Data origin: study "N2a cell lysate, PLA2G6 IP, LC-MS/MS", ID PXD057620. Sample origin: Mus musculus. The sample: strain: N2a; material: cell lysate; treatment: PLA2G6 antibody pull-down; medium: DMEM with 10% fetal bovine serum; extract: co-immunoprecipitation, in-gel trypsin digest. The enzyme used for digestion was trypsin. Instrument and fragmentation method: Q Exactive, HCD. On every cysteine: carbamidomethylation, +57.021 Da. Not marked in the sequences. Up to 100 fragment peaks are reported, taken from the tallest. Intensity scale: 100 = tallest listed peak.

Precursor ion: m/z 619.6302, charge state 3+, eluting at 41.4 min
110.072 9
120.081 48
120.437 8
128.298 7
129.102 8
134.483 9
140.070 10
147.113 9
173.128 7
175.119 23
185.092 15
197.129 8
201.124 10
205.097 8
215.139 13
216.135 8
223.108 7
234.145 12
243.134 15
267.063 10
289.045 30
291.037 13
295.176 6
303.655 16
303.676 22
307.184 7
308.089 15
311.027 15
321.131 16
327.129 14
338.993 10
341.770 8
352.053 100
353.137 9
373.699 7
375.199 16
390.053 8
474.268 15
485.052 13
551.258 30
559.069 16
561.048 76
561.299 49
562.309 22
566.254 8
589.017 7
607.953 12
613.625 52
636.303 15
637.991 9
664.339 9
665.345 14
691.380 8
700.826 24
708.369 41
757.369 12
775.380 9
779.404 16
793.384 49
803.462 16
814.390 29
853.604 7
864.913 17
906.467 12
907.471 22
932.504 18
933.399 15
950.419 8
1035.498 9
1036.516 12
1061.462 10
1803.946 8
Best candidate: QTNLENLDQAFSVAER with a sodium ion in place of a proton (+21.982 Da); the site is not settled (probable)
Species: Mus musculus
Explained peaks: Imm-F (120.081); y1 (175.119); b3-NH3 (327.129); y3 (375.199); y4 (474.268); y5 (561.299); prec-H2O^3+ (613.625); y11^2+ (636.303); y12^2+ (700.826); y6 (708.369); y13^2+ (757.369); y7 (779.404); y14^2+ (814.390); y15^2+ (864.913); y8 (907.471); b8-NH3 (933.399); b8 (950.419); b9-NH3 (1061.462)